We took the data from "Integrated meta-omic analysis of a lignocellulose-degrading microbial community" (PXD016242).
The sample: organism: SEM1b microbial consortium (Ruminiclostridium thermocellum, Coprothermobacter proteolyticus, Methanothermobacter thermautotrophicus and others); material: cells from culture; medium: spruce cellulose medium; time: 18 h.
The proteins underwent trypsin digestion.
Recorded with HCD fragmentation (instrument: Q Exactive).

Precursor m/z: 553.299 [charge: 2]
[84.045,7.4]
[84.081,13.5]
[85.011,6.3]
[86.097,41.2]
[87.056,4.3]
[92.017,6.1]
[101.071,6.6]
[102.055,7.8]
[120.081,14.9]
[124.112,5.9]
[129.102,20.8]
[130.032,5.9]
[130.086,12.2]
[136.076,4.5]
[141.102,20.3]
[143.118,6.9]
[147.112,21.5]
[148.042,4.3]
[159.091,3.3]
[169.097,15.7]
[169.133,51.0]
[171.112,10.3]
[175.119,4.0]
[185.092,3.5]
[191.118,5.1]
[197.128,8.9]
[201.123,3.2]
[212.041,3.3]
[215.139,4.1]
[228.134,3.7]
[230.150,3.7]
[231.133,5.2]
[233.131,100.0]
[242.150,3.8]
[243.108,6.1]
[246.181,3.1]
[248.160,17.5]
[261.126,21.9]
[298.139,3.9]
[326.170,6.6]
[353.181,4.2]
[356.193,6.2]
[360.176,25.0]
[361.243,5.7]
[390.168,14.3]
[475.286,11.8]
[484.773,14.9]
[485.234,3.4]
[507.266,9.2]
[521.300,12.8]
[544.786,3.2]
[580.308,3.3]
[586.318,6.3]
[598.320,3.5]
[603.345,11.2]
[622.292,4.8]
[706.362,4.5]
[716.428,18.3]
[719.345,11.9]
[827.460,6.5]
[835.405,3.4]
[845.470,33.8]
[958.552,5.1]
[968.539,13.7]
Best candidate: M[Oxidation]IEIQNLTK - very high, 99%
Modified residues: oxidation on M1 | Elemental formula: C47H84N12O16S | Calculated monoisotopic mass: 1104.5849 Da | Share of listed intensity explained: 62% | Backbone bonds with an ion: 8 of 8 | Neutral mass: 1104.583 Da
Ion assignments: immonium E-H2O (84.045); immonium K-NH3 (84.081); immonium L/I (86.097); immonium N (87.056); immonium Q (101.071); immonium E (102.055); y1-H2O (129.102); y1-NH3 (130.086); y1 (147.112); b2-CH4SO (197.128); internal LT (215.139); internal NL (228.134); y2-H2O (230.150); y2-NH3 (231.133); a2 (233.131); internal IQ (242.150); internal QN (243.108); y2 (248.160); b2 (261.126); b3-CH4SO (326.170); internal IQN (356.193); y3 (361.243); b3 (390.168); y4 (475.286); internal EIQN (485.234); precursor-CH4SO^2 (521.300); precursor-NH3^2 (544.786); y5-NH3 (586.318); y5 (603.345); y6 (716.428); y7-H2O (827.460); y7 (845.470); y8 (958.552)